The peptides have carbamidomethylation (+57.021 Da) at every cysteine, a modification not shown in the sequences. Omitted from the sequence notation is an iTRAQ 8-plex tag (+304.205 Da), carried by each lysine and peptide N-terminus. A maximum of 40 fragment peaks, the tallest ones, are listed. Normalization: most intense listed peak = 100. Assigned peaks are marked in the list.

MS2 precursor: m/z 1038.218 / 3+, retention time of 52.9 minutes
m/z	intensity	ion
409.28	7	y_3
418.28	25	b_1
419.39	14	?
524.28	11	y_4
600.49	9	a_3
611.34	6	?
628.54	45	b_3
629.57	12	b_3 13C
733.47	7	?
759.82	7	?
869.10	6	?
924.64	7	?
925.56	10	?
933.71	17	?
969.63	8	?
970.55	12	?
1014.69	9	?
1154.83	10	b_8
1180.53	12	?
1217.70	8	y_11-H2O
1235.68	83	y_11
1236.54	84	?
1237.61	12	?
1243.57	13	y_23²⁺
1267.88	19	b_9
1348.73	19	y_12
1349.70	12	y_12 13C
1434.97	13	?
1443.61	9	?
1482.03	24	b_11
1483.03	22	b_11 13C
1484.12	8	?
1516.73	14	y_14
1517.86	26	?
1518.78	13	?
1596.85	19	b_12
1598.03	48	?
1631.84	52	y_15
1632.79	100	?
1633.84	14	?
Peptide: LPIPDSQVLTIDPALPVEDAAEDYAR (strong, 90%)
Formula: C132[13C]7H222N33[15N]O46 | Calculated mass: 3111.6283 Da | Share of listed intensity explained: 48% | Cleavages seen: 10 of 25

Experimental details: Material from Rattus rattus was analysed. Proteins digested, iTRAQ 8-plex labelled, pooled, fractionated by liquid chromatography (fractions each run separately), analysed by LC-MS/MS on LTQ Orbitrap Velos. Recorded for this sample: material: INS-1E insulinoma cells; strain: INS-1E. Digestion of the proteins employed trypsin. Instrument: LTQ Orbitrap Velos, CID. The fragment scans are low resolution (about ±0.5 m/z).